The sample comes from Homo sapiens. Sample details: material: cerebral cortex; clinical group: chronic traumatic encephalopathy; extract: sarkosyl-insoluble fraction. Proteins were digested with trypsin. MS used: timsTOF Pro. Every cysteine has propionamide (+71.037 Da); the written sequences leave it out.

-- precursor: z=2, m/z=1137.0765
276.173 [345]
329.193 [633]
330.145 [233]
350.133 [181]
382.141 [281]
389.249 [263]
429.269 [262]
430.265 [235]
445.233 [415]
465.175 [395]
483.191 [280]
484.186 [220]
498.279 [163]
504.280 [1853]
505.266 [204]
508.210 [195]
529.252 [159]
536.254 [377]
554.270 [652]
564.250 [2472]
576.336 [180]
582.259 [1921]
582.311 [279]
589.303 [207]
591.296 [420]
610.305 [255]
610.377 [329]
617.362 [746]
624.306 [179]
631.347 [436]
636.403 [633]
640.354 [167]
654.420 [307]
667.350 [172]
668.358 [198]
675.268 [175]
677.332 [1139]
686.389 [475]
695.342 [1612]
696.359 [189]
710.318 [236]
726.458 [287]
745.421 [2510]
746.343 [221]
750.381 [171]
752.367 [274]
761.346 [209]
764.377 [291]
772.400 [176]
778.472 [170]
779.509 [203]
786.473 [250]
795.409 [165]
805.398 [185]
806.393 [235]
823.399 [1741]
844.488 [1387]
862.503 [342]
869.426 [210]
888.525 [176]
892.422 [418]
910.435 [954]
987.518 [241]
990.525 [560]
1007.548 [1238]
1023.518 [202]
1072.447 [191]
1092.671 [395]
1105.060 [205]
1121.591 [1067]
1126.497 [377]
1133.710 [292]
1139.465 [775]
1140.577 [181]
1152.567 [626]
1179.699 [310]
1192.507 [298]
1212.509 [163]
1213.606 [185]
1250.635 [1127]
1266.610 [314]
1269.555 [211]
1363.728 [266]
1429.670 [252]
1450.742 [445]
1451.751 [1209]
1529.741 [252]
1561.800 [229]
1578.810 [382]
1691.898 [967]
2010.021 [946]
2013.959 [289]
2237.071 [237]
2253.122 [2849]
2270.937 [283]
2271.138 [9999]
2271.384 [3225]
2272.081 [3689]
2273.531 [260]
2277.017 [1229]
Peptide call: AYM(ox)TVLQSIENYVQIDITR, 0.99
Precursor mass error: -1.1 ppm; Backbone bonds with an ion: 14 of 18; Protein match: Nck-associated protein 1 (NCKAP1, Q9Y2A7); Taxon: Homo sapiens
Fragment ions:
- y6, 745.421
- b5-H2O, 564.250
- b5, 582.259
- y4, 504.280
- b7, 823.399
- b6, 695.342
- y7, 844.488
- y8, 1007.548
- b6-H2O, 677.332
- y10, 1250.635
- y9, 1121.591
- y14, 1691.898
- b8, 910.435
- y5, 617.362
- b10, 1152.567
- y8-NH3, 990.525
- y12, 1450.742
- b6-CH4SO, 631.347
- b8-H2O, 892.422
- b4-H2O, 465.175
- y13, 1578.810
- b11, 1266.610
- b3, 382.141
- b4, 483.191
- y11, 1363.728
- y3, 389.249
- b12, 1429.670
- y13-NH3, 1561.800
- b9, 1023.518
- b7-H2O, 805.398
- a6, 667.350
- a7, 795.409